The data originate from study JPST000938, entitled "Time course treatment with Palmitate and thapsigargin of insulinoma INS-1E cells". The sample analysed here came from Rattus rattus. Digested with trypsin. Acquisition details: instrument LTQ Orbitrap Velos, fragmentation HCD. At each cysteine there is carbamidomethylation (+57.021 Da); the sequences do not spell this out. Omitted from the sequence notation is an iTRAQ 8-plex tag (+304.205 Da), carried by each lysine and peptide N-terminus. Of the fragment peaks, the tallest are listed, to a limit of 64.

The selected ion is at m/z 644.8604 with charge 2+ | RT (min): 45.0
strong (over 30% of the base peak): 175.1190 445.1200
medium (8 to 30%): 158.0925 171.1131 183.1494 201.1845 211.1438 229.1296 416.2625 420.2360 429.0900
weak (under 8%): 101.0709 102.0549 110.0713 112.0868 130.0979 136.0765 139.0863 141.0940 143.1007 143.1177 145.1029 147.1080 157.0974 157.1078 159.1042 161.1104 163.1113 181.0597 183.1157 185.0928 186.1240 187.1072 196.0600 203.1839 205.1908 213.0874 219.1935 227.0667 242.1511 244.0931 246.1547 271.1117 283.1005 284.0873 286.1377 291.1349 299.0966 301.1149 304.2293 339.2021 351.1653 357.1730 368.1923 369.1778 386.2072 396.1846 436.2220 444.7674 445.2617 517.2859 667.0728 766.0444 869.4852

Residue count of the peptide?
Number of residues: 9.

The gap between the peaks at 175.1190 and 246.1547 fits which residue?
With a residue mass of 71.0371, alanine (A) matches the gap of 71.0357.

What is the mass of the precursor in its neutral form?
1287.706 Da, from (m/z − 1.00728) × 2.

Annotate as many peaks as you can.
175.12 → y1
246.15 → y2
416.26 → y4
869.49 → y8
420.24 → b1
517.29 → b2
157.11 → y1-H2O
158.09 → y1-NH3
229.13 → y2-NH3
242.15 → int GLA
286.14 → int DGL
301.11 → int QDG
339.20 → int PIQ
357.17 → int IQD
101.07 → Q immonium
112.09 → R-NH3 immonium

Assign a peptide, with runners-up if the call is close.
DPIQDGLAR, probability 0.99